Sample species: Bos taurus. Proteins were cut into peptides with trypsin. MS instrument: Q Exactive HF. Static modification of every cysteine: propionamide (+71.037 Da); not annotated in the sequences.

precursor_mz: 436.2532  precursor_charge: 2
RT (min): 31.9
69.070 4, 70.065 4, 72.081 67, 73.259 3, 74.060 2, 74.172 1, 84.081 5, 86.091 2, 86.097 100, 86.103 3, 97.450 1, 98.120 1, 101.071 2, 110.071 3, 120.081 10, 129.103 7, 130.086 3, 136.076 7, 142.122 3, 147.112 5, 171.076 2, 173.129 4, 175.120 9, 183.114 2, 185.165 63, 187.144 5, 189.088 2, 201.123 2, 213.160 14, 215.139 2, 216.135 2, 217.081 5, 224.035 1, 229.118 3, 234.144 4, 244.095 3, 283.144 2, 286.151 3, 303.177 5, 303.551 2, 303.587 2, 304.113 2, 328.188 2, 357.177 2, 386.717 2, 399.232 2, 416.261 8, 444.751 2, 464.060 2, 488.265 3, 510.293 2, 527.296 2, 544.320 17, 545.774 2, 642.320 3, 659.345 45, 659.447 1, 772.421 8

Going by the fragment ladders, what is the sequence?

The precursor appears at m/z 436.2532 with charge 2+; its neutral mass is 870.492 Da.

y ladder, starting at 19.018 for water plus a proton, read from the C-terminus:
y1 175.120: +156.102 = R
y2 303.177: +128.057 = Q
y3 416.261: +113.084 = L/I
y4 544.320: +128.059 = Q
y5 659.345: +115.025 = D
y6 772.421: +113.076 = L/I
Going from the last y ion to the whole peptide (MH+): 99.08 = V

From a start of one proton (1.007), the b ions read from the N-terminal end:
b2 213.160: +212.153 = a gap that could be L/I + V
b3 328.188: +115.028 = D

Matched peptide: VLDQLQR. Calculated mass: 870.492 Da. Caveat: nothing in these steps tells L from I.

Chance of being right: 99%
Fragment assignments: 86.10 -> immonium L/I, 72.08 -> immonium V, 185.17 -> a2, 659.35 -> y5, 544.32 -> y4, 213.16 -> b2, 175.12 -> y1, 416.26 -> y3, 772.42 -> y6, 303.18 -> y2, 642.32 -> y5-NH3, 244.10 -> internal DQ, 286.15 -> y2-NH3, 229.12 -> internal LD, 201.12 -> internal LD-CO, 357.18 -> internal LDQ, 386.72 -> y6++, 101.07 -> immonium Q, 527.30 -> y4-NH3, 328.19 -> b3, 399.23 -> y3-NH3